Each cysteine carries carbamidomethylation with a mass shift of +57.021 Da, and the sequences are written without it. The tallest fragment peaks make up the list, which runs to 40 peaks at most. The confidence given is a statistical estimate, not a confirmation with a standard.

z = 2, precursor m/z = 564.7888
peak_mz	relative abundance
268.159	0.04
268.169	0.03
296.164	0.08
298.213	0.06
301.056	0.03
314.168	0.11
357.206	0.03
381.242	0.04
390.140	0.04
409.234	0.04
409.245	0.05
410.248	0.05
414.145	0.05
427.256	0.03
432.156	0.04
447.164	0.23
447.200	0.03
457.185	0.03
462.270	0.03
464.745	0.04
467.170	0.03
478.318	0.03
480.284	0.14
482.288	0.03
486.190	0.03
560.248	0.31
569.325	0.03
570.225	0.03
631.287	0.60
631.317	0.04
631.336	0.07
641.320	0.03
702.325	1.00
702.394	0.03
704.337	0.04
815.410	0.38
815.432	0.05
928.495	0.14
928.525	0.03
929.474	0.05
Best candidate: EALLAALGY(ph)K [very high, 99%]
Mods: phosphorylation on Y9 | Molecular formula: C49H82N11O17P | Mass error: +0.2 ppm | Matched intensity: 80% | From protein: Multiple myeloma tumor-associated protein 2 (MMTAG2, Q9BU76) | Organism: Homo sapiens | Residues whose order the peaks leave open: E1-A2, Y9-K10
Annotated peaks: 390.14: y_2; 447.16: y_3; 560.25: y_4; 631.29: y_5; 702.33: y_6; 815.41: y_7; 928.50: y_8; 464.75: y_8++; 314.17: b_3; 427.26: b_4; 569.33: b_6; 296.16: b_3-H2O; 409.25: b_4-H2O; 480.28: b_5-H2O; 298.21: int ALL; 301.06: int GY(ph); 414.15: int LGY(ph)

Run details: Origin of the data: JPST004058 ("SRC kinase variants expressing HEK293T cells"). The sample derives from Homo sapiens. Experimental condition: strain: HEK293T; material: cell lysate; extract: TiO2 phosphopeptide enrichment. The peptides come from proteins digested with trypsin.